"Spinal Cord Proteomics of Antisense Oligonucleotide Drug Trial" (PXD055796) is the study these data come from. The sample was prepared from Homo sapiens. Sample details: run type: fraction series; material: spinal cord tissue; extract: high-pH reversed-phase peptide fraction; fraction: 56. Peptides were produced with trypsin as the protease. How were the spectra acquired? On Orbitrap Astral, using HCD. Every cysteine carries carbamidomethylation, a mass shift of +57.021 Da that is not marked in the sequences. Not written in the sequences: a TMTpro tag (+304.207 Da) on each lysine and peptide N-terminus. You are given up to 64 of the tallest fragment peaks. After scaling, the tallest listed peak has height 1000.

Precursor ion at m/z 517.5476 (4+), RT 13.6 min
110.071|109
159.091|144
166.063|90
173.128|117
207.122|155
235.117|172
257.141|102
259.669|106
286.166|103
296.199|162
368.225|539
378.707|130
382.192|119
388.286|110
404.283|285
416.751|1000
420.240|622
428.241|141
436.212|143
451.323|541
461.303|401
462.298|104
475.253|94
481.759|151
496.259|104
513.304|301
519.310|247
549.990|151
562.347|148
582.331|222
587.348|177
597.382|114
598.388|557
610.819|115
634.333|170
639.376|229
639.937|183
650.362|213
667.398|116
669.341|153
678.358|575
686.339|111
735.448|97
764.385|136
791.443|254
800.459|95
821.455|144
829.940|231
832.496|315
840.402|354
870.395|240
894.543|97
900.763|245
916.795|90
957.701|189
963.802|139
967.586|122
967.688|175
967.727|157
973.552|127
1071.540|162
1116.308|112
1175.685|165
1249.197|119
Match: VGGCLLSLMPHFK 0.99
Modified residues: only the fixed ones
Calculated mass: 2066.1666 Da
Intensity explained: 39%
Source protein: Rho guanine nucleotide exchange factor 6 (ARHGEF6, Q15052)
Organism: Homo sapiens
Observed mass: 2066.161 Da
Fragment assignments:
110.071	imm(H)
368.225	y3^2+
404.283	b1
416.751	y4^2+
451.323	y1
461.303	b2
582.331	y7^2+
598.388	y2
650.362	a4
678.358	b4
735.448	y3
791.443	b5
832.496	y4
973.552	b7-H2O